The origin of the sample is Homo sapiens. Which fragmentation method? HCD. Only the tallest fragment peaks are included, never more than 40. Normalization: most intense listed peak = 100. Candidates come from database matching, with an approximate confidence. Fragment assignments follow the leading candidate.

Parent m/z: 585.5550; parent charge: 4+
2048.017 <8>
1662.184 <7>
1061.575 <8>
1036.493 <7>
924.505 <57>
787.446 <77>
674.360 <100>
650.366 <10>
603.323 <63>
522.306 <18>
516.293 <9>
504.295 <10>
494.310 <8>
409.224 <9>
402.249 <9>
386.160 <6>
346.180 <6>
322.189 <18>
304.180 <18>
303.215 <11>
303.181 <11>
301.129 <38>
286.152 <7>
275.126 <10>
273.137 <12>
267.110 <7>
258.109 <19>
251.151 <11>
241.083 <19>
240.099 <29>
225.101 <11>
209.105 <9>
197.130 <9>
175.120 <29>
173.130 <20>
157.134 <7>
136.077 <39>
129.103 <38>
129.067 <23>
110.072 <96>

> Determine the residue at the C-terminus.
R = arginine.

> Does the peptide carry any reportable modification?
Modifications to report: none.

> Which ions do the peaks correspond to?
m/z 110.072: immonium H
m/z 157.134: a2
m/z 175.120: y1
m/z 209.105: int AH
m/z 225.101: int HS
m/z 240.099: int QE-H2O
m/z 251.151: int HL
m/z 258.109: int QE
m/z 267.110: int EH
m/z 275.126: int HH
m/z 286.152: y2-NH3
m/z 303.181: y2
m/z 304.180: b3-H2O
m/z 322.189: b3
m/z 402.249: y3
m/z 409.224: b4
m/z 494.310: a5
m/z 504.295: b5-H2O
m/z 516.293: y4
m/z 522.306: b5
m/z 603.323: y5
m/z 650.366: b6
m/z 674.360: y6
m/z 787.446: y7
m/z 924.505: y8
m/z 1061.575: y9

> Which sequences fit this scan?
LAHSLQEQEIEHHLASNVQR
Match confidence: 0.99

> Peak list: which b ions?
b3, b4, b5 and b6.

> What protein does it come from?
Coiled-coil domain-containing protein 50 (CCDC50, Q8IVM0), residues 29 to 48.

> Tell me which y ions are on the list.
y1, y2, y3, y4, y5, y6, y7, y8 and y9.